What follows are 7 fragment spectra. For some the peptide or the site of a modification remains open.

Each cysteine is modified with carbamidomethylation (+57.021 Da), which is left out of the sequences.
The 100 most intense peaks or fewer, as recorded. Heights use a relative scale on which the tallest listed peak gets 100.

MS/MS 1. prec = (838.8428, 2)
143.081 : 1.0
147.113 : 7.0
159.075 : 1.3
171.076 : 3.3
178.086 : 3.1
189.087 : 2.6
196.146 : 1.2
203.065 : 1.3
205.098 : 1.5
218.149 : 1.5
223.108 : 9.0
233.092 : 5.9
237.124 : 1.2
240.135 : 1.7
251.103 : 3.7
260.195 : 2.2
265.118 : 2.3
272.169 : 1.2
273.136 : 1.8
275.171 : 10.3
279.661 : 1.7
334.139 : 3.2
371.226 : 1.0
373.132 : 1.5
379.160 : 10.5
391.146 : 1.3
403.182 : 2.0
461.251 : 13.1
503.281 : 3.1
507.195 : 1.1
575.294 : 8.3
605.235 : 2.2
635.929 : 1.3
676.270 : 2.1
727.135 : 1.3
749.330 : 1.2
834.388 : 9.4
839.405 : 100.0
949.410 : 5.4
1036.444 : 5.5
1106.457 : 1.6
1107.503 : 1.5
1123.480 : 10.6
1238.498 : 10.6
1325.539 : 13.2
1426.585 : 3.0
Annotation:
m/z 1325.539: y(12)
m/z 1123.480: y(10)
m/z 1238.498: y(11)
m/z 834.388: y(7)
m/z 223.108: a(2)
m/z 147.113: y(1)
m/z 233.092: b(2)-H2O
m/z 1036.444: y(9)
m/z 949.410: y(8)
m/z 251.103: b(2)
m/z 171.076: internal ST-H2O
m/z 334.139: b(3)-H2O
m/z 503.281: y(4)
m/z 1426.585: y(13)
m/z 189.087: internal ST
m/z 260.195: y(2)
m/z 1106.457: y(10)-NH3
m/z 203.065: internal SD
m/z 391.146: internal STSD
m/z 371.226: y(3)-H2O
Potential peptides: {"YSTSDSSDS(fo)SENELK": 0.45, "YSTSDSSDSS(fo)ENELK": 0.45}
The site of the modification is ambiguous.
Protein: DUF4362 domain-containing protein (y62h9a.4, Q9XWT4) | Observed mass: 1675.671 Da

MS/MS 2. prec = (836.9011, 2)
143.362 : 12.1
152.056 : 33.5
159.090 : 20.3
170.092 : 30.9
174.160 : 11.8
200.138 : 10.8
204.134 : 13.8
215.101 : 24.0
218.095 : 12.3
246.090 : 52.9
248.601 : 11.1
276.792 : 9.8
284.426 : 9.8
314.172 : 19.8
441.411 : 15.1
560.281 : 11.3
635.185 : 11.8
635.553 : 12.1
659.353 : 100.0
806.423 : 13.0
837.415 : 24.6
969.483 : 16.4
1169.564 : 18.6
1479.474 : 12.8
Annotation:
m/z 659.353: y(7)
m/z 246.090: b(2)
m/z 1169.564: y(11)
m/z 969.483: y(9)
m/z 204.134: y(2)
m/z 806.423: y(8)
m/z 218.095: a(2)
Potential peptides: {"NMSAVAEYFPGGIMGK picked at isotope +1": 0.90}
Matched intensity: 45% | Protein: CRAL-TRIO domain-containing protein (cgr-1, Q22824) | Observed mass: 1671.788 Da (M+1 peak)

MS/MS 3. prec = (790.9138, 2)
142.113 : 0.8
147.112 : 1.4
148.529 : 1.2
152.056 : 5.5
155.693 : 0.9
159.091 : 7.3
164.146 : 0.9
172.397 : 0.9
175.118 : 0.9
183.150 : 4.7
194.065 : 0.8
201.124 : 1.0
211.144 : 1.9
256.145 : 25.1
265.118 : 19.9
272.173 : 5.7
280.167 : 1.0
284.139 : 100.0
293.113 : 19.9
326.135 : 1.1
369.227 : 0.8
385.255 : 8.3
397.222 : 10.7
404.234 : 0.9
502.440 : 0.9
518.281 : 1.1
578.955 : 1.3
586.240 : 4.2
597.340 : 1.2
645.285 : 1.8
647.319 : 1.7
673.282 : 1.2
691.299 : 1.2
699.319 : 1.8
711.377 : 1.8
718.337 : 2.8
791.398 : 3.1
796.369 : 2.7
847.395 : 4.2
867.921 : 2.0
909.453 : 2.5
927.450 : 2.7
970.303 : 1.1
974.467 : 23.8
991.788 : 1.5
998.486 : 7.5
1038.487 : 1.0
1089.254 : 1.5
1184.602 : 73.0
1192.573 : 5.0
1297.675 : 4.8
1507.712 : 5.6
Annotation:
m/z 284.139: b(2)
m/z 1184.602: y(10)
m/z 256.145: a(2)
m/z 974.467: y(8)
m/z 397.222: b(3)
m/z 159.091: W immonium
m/z 1192.573: b(10)
m/z 1297.675: y(11)
m/z 183.150: internal IP-CO
m/z 211.144: internal IP
m/z 699.319: internal PTEEEI
m/z 647.319: y(5)
m/z 147.112: y(1)
m/z 518.281: y(4)
m/z 369.227: a(3)
Potential peptides: {"PWIPIPTEEEIEK": 0.99}
Mass error: -0.2 ppm | Matched intensity: 68% | Protein: 39S ribosomal protein L1, mitochondrial (mrpl-1, Q7KPW7) | Observed mass: 1579.813 Da

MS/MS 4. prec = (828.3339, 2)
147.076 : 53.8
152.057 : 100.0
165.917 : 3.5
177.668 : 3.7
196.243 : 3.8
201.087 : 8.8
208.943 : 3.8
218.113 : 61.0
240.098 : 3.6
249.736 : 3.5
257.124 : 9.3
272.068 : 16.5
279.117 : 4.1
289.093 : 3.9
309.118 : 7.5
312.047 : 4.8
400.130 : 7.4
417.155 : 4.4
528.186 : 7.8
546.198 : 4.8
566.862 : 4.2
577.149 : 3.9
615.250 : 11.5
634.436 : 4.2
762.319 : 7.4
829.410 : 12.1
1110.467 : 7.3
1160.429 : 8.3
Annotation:
m/z 218.113: y(2)
m/z 147.076: y(1)
m/z 272.068: b(2)-H2O
m/z 257.124: internal QQ
m/z 201.087: y(2)-NH3
m/z 528.186: b(4)-H2O
m/z 400.130: b(3)-H2O
m/z 1110.467: y(11)
m/z 546.198: b(4)
m/z 417.155: internal CQQ
m/z 279.117: internal FM
Potential peptides: {"ECQQPSCGGGVFMAQ": 0.90}
Mass error: -0.3 ppm | Matched intensity: 49% | Protein: Ubiquitin-like protein 1-ribosomal protein eS31 fusion protein (rps-27A, P37165) | Observed mass: 1654.653 Da | Specificity: one end was not made by the enzyme

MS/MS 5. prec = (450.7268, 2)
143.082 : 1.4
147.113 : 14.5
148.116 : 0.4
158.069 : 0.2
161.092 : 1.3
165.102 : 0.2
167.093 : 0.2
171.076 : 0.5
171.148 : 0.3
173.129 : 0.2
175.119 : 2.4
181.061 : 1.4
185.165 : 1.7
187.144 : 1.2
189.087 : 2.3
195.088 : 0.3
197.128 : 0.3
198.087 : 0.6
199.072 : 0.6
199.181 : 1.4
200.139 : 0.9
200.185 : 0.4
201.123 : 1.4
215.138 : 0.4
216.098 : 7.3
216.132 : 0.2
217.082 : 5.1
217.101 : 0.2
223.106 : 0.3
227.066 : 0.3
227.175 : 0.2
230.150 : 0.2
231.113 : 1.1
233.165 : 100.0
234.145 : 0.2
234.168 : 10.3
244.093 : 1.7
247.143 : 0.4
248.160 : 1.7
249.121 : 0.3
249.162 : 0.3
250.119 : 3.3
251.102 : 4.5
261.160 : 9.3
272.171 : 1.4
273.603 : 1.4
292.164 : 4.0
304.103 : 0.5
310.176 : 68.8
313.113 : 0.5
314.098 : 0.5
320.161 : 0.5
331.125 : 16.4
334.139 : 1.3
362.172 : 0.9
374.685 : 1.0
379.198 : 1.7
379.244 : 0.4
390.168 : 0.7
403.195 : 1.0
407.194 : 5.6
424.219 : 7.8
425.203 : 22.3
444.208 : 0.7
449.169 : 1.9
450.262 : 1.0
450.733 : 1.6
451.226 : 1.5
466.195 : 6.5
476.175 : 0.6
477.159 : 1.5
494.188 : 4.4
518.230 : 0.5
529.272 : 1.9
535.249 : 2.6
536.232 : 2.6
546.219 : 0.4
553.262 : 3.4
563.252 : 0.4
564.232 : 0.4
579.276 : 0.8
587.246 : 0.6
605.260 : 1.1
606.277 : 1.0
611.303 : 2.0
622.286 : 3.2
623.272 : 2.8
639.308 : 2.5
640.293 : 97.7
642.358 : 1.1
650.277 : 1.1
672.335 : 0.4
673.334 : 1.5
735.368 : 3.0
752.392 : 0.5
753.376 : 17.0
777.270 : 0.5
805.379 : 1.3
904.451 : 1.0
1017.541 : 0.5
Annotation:
m/z 233.165: a(2)
m/z 640.293: y(5)
m/z 310.176: y(2)
m/z 425.203: y(3)
m/z 753.376: y(6)
m/z 331.125: internal SQN(deam)
m/z 147.113: y(1)
m/z 234.168: a(2) isotope
m/z 261.160: b(2)
m/z 216.098: internal SQ
m/z 407.194: y(3)-H2O
m/z 494.188: internal SQN(deam)Y
m/z 292.164: y(2)-H2O
m/z 553.262: y(4)
m/z 622.286: y(5)-H2O
m/z 735.368: y(6)-H2O
m/z 623.272: y(5)-NH3
m/z 536.232: y(4)-NH3
m/z 535.249: y(4)-H2O
m/z 244.093: internal QN(deam)
m/z 201.123: internal IS
m/z 444.208: internal ISQN(deam)
m/z 198.087: internal SQ-H2O
m/z 313.113: internal SQN(deam)-H2O
m/z 148.116: y(1) isotope
m/z 173.129: internal IS-CO
m/z 217.101: internal SQ isotope
Potential peptides: {"FISQN(deam)YK": 0.90, "FISQ(deam)NYK": 0.05}
The site of the modification is ambiguous.
Mass error: +0.2 ppm | Matched intensity: 82% | Protein: Histone 24 (his-24, P10771) | Observed mass: 899.439 Da

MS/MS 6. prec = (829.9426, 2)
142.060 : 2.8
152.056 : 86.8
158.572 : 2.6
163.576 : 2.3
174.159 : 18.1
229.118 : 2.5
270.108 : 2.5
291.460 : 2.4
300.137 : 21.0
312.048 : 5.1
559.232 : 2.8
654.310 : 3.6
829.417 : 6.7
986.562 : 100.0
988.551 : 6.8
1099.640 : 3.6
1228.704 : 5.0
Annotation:
m/z 986.562: y(9)
m/z 1228.704: y(11)
m/z 1099.640: y(10)
m/z 654.310: b(7)-H2O
m/z 559.232: b(6)
Potential peptides: {"AATGEEIPNSVLLTSR picked at isotope +1": 0.60}
Observed mass: 1657.871 Da (M+1 peak)

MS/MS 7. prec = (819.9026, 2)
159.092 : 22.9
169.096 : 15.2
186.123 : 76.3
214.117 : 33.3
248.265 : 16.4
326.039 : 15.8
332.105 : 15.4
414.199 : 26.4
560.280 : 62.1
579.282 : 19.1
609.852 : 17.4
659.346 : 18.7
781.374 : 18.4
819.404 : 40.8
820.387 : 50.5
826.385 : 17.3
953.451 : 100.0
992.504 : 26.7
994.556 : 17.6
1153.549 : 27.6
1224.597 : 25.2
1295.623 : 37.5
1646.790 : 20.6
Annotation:
m/z 953.451: y(8)
m/z 186.123: a(2)
m/z 1295.623: y(12)
m/z 214.117: b(2)
m/z 1153.549: y(10)
m/z 414.199: b(4)
m/z 1224.597: y(11)
m/z 579.282: y(5)
Potential peptides: {"NVEAATVCTLGPSYR picked at isotope +1": 0.90}
Matched intensity: 48% | Protein: Paired amphipathic helix protein sin-3 (sin-3, A5JYW9) | Observed mass: 1637.791 Da (M+1 peak)

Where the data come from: Sample: Caenorhabditis elegans. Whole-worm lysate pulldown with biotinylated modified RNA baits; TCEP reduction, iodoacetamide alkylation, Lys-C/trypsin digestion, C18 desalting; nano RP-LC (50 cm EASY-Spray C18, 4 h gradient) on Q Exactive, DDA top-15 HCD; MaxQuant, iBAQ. The peptides result from digestion with trypsin. Instrument: Q Exactive. Note that fragments of known charge are reported as if singly charged.